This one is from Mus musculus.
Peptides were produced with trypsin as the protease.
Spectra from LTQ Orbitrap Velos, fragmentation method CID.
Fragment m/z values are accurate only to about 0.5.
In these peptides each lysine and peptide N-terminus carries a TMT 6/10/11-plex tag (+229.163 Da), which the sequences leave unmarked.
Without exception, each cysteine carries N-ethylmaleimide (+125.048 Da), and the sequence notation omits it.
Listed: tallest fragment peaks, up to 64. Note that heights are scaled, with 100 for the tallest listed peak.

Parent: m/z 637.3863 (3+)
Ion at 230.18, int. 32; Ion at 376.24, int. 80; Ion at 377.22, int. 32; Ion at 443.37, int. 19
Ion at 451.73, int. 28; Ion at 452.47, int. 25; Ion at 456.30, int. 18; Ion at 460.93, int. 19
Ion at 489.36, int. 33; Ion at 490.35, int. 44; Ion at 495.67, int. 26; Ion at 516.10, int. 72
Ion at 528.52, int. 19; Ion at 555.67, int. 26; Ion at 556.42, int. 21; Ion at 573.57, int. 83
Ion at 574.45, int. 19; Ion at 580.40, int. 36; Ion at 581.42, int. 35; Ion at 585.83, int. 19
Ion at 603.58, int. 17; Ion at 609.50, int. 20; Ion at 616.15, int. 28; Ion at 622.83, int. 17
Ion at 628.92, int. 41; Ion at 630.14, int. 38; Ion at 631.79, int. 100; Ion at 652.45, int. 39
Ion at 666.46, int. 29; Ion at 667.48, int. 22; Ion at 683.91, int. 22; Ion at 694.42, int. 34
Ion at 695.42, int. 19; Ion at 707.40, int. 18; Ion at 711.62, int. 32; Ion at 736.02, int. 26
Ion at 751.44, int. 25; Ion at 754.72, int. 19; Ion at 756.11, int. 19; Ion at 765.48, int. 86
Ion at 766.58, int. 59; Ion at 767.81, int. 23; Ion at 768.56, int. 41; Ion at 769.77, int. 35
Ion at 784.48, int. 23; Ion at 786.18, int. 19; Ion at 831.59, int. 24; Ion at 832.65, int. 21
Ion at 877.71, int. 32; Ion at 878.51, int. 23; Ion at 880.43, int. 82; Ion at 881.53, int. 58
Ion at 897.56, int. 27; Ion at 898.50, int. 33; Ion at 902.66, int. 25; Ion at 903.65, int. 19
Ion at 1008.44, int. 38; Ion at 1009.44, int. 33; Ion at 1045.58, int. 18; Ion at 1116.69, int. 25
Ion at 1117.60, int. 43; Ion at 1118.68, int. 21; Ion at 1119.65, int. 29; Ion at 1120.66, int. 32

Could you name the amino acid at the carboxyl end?
Lysine [K].

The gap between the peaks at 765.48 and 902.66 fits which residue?
The residue matching the gap of 137.18 is histidine (H), residue mass 137.06.

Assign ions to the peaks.
376.24 y1 +K, 489.36 y2 +L, 652.45 y3 +Y, 880.43 y4 +C, 1008.44 y5 +Q, 573.57 y6++ +H, 622.83 y7++ +V, 784.48 y10++ +LPL, 456.30 b2 +LL, 666.46 b4 +PL, 765.48 b5 +V, 902.66 b6 +H, 451.73 b6++, 516.10 b7++ +Q, 711.62 b9++ +CY, 881.53 y4 isotope

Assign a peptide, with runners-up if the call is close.
LLPLVHQCYLK (near certain, 99%)

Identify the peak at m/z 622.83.
m/z 622.83 is assigned as y7++, that is, the last 7 residues (VHQCYLK), charge 2+.

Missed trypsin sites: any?
Count: 0.

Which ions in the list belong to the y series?
y1, y2, y3, y4, y5, y6, y7 and y10.